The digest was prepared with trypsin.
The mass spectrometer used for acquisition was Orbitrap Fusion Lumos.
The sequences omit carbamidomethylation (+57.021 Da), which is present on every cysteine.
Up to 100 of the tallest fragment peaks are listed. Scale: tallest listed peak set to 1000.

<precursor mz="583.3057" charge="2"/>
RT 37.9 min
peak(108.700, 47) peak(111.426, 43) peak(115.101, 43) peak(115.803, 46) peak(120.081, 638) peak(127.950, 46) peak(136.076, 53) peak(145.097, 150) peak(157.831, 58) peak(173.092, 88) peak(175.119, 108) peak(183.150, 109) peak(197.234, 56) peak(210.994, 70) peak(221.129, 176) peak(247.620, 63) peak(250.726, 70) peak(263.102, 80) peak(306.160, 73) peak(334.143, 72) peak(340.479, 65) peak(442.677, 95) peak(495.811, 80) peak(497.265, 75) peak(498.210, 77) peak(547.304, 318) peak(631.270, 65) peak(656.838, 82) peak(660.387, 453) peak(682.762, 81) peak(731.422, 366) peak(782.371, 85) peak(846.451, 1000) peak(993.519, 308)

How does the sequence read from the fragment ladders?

The 2+ precursor ion, m/z 583.3057, has neutral mass 1164.597 Da.

Stepping through the y ions from the C-terminus, beginning from water plus a proton (19.018):
y1 175.119: +156.101 = R
y2 306.160: +131.041 = M
y4 547.304: +241.144 = a gap that fits L/I + Q (order open)
y5 660.387: +113.083 = L/I
y6 731.422: +71.035 = A
y7 846.451: +115.029 = D
y8 993.519: +147.068 = F
MH+ - last y ion: 172.09 = a gap that fits A + T (order open)

That gives (172.09 Da)FDAL(241.144 Da)MR; these steps do not settle the rest. Leu and Ile weigh the same, so both are written L.

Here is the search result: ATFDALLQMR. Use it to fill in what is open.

172.09 Da is AT, whose residues add up to 172.085.
241.144 Da is LQ, whose residues add up to 241.143.
Whole peptide: calculated 1164.596 Da, measured 1164.597.

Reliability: 0.99
Matched peaks: y1 +R 175.12; y2 +M 306.16; y4 +LQ 547.30; y5 +L 660.39; y6 +A 731.42; y7 +D 846.45; y8 +F 993.52; y8++ 497.27; b2 +AT 173.09; a2 145.10; internal-FD 263.10; internal-FDA 334.14; F immonium 120.08